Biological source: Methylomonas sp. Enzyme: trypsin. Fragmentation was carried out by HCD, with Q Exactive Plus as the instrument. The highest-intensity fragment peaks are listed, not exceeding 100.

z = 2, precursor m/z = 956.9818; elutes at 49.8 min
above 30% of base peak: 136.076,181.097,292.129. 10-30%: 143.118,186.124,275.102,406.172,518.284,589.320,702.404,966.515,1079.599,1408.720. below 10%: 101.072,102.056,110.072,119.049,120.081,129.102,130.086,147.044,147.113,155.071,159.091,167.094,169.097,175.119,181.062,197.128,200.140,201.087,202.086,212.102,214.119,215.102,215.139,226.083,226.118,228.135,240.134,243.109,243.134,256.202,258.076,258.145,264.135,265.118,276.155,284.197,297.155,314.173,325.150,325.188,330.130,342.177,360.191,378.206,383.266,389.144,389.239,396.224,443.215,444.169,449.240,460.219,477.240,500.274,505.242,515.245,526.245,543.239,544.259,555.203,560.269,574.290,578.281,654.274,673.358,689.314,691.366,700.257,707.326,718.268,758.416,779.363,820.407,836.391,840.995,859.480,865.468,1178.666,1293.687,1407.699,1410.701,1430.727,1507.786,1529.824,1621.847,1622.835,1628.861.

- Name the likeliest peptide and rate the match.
  YQNVDDVITYLAEIEK (confidence 99%)

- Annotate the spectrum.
  136.076 is imm. Y, 292.129 is b2, 406.172 is b3, 966.515 is y8, 275.102 is b2-17, 589.320 is y5, 1079.599 is y9, 702.404 is y6, 186.124 is internal-NV-28, 1408.720 is y12, 518.284 is y4, 865.468 is y7, 389.239 is y3, 214.119 is internal-NV, 330.130 is internal-VDD, 276.155 is y2, 129.102 is y1-18, 258.145 is y2-18, 389.144 is b3-17, 147.113 is y1, 243.109 is internal-QN, 444.169 is internal-NVDD, 314.173 is internal-LAE, 378.206 is internal-ITY, 101.072 is imm. Q, 505.242 is b4, 443.215 is internal-DDVI, 243.134 is internal-EI, 215.139 is internal-IT, 1621.847 is y14, 1178.666 is y10, 1507.786 is y13, 449.240 is internal-TYLA, 1293.687 is y11, 265.118 is internal-TY, 201.087 is internal-AE, 264.135 is a2, 130.086 is y1-17, 500.274 is y4-18, 342.177 is internal-QNV, 215.102 is internal-VD, 197.128 is internal-IT-18, 718.268 is b6-17, 360.191 is internal-ITY-18, 102.056 is imm. E

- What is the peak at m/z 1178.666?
  It is y10 at m/z 1178.666: the last 10 residues (VITYLAEIEK), charge 1+.

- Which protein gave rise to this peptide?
  endopeptidase La (A1353_22450, A0A177LWG0, Methylomonas methanica), residues 252 to 267 (shared; other genes: 4).